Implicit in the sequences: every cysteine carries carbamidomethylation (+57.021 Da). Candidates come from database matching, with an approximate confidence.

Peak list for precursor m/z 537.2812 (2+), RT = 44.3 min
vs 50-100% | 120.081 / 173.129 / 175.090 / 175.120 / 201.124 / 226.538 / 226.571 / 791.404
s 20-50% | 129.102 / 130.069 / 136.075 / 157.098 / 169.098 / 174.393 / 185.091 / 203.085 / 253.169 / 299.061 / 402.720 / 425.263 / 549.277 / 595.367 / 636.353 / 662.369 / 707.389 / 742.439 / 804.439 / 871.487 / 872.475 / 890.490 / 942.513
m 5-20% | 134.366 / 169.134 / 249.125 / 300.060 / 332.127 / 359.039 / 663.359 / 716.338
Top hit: MAEFGILHR (very strong, 99%)
Modified residues: none | Elemental formula: C48H76N14O12S | Monoisotopic mass: 1072.5488 Da | Error: -0.9 ppm | Matched intensity: 32% | Cleavages seen: 6 of 8 | From protein: Probable threonine--tRNA ligase, cytoplasmic (FOMPIDRAFT_1026618, S8F2H6) | Location: 432-440
Matched peaks: 120.081 imm(F); 175.090 a2; 175.120 y1; 203.085 b2; 332.127 b3; 425.263 y3; 595.367 y5; 742.439 y6; 871.487 y7; 942.513 y8

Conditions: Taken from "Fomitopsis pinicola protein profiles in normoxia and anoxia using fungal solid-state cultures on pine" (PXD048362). The material is from Fomitopsis pinicola. Proteolysis was carried out with trypsin. Source instrument: Orbitrap Exploris 480.